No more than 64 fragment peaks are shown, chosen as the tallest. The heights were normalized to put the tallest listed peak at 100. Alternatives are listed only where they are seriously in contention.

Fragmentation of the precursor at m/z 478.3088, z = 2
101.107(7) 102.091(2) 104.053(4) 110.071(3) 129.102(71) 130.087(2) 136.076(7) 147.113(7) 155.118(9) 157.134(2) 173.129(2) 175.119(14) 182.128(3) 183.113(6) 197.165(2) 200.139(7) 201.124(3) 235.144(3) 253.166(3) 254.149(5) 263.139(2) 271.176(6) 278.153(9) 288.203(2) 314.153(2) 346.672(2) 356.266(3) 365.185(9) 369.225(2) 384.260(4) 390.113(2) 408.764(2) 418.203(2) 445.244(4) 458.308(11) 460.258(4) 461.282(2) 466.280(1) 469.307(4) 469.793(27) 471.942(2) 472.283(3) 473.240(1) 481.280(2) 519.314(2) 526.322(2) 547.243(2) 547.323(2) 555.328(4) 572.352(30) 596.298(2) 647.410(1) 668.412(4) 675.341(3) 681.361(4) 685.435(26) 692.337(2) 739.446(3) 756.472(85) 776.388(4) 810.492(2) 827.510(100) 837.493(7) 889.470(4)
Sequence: KAALNGLLR
Estimated probability: 0.99
Mods: none
Chemical formula: C42H78N14O11
Calculated mass: 954.5974 Da
Backbone bonds with an ion: 8 of 8
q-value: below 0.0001
Source protein: Glutamine-dependent NAD(+) synthetase (nadE, B2UPI0)
Residues: 64-72
Species: Akkermansia muciniphila
Observed mass: 954.603 Da
Assigned peaks: [(175.12, "y1"), (288.20, "y2"), (458.31, "y4"), (572.35, "y5"), (685.44, "y6"), (756.47, "y7"), (827.51, "y8"), (200.14, "b2"), (271.18, "b3"), (384.26, "b4"), (555.33, "b6"), (668.41, "b7"), (739.45, "y7-NH3"), (182.13, "b2-H2O"), (183.11, "b2-NH3"), (253.17, "b3-H2O"), (254.15, "b3-NH3"), (481.28, "b5-NH3"), (101.11, "a1"), (356.27, "a4"), (469.79, "precursor-NH3²⁺")]

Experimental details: The material is from Akkermansia muciniphila ATCC BAA-835. Conditions of this sample: strain: MucT (ATCC BAA-835); material: cells; medium: basal medium; treatment: vehicle control; time: 21 h. Digested with trypsin. Acquired on Orbitrap Exploris 480 with HCD.